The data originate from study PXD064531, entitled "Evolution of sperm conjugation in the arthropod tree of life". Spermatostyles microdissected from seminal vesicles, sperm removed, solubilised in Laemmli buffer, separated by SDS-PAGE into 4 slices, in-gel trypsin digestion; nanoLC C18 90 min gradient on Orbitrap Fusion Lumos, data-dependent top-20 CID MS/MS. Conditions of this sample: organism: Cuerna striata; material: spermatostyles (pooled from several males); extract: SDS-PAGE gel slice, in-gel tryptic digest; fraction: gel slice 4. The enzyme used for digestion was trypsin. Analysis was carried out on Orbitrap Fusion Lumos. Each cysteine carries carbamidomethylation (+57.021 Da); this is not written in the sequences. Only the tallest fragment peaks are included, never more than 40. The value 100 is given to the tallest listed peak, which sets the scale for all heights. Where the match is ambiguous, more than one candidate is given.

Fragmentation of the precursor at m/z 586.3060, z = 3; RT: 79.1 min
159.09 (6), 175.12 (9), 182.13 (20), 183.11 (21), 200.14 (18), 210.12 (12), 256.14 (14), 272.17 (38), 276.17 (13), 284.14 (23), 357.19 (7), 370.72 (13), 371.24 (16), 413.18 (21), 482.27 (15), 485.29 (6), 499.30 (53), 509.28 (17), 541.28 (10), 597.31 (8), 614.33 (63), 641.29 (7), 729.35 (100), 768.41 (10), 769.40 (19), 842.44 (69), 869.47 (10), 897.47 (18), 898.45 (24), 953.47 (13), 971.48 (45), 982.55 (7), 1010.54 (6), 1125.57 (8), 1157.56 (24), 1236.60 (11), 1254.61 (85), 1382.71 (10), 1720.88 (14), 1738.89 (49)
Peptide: QVFKPWELDDQVPR [very high]
Mods: none | Explained intensity: 83% | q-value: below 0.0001 | Residues whose order the peaks leave open: Q1-F3
Peaks accounted for: 729.35 y6 | 1254.61 y10 | 842.44 y7 | 614.33 y5 | 499.30 y4 | 971.48 y8 | 272.17 y2 | 1157.56 y9 | 898.45 b7-NH3 | 284.14 internal PW | 413.18 internal PWE | 769.40 b6-NH3 | 897.47 b7-H2O | 200.14 a2 | 371.24 y3 | 482.27 y4-NH3 | 256.14 internal PW-CO | 953.47 y8-H2O | 276.17 internal FK | 210.12 b2-H2O | 1236.60 y10-H2O | 1382.71 y11 | 768.41 b6-H2O | 541.28 internal KPWE | 175.12 y1 | 1125.57 b9-H2O | 597.31 y5-NH3 | 641.29 internal PWELD | 357.19 b3-H2O | 485.29 b4-H2O | 159.09 immonium W